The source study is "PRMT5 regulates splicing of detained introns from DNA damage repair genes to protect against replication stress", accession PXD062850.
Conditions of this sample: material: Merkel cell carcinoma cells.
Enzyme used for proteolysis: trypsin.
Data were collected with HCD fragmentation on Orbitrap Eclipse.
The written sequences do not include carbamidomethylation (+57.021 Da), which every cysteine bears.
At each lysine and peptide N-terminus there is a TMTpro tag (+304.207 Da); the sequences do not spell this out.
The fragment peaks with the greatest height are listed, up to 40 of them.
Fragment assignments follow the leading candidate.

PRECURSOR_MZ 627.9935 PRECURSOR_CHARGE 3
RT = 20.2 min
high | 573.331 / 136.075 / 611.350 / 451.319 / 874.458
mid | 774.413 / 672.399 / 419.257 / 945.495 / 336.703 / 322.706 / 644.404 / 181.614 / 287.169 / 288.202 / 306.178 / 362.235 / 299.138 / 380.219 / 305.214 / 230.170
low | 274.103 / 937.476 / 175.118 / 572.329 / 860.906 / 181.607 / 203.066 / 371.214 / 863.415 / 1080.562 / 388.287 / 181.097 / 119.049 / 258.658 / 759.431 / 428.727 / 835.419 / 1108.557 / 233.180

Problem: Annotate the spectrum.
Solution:
m/z 451.319: y1+
m/z 611.350: y2+
m/z 306.178: y2++
m/z 774.413: y3+
m/z 937.476: y4+
m/z 362.235: b1+
m/z 419.257: b2+
m/z 573.331: b4+
m/z 672.399: b5+
m/z 759.431: b6+
m/z 874.458: b7+
m/z 945.495: b8+
m/z 1108.557: b9+
m/z 644.404: a5+
m/z 1080.562: a9+
m/z 203.066: int. SD
m/z 274.103: int. SDA
m/z 136.075: imm(Y)
m/z 305.214: cleaved tag

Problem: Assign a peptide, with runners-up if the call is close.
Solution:
#1 GGPGVSDAYYCK | 99%

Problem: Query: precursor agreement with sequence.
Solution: The error is -0.1 ppm, given a calculated m/z of 627.9935.

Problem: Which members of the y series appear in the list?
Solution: y1, y2, y3 and y4.